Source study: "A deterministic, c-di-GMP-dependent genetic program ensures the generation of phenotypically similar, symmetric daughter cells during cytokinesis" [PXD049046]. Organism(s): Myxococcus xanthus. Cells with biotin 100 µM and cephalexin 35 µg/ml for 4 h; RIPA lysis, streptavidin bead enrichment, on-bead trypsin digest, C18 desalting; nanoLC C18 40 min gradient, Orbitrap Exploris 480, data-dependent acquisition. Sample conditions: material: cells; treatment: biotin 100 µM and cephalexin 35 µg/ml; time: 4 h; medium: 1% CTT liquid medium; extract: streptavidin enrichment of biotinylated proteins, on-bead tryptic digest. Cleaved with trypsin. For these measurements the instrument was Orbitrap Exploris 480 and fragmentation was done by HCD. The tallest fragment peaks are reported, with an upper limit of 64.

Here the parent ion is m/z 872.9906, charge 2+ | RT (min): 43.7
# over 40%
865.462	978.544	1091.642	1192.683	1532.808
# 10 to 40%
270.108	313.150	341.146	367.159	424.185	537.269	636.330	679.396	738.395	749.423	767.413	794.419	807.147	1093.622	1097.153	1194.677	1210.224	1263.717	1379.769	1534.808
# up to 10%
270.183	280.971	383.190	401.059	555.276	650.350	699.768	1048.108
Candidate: VIGPDATILADFMLIR
Confidence: 99%
Other contenders: none found
Elemental formula: C80H133N19O22S | Calculated mass: 1743.9593 Da | Precursor mass error: +4.2 ppm | Bonds covered: 9 of 15
Ions assigned: [(270.108, "internal-GPD"), (270.183, "b3"), (341.146, "internal-GPDA"), (383.190, "internal-IGPD"), (636.330, "b7-H2O"), (679.396, "y5"), (738.395, "y13++"), (749.423, "b8-H2O"), (794.419, "y6"), (865.462, "y7"), (978.544, "y8"), (1091.642, "y9"), (1192.683, "y10"), (1263.717, "y11"), (1532.808, "y14")]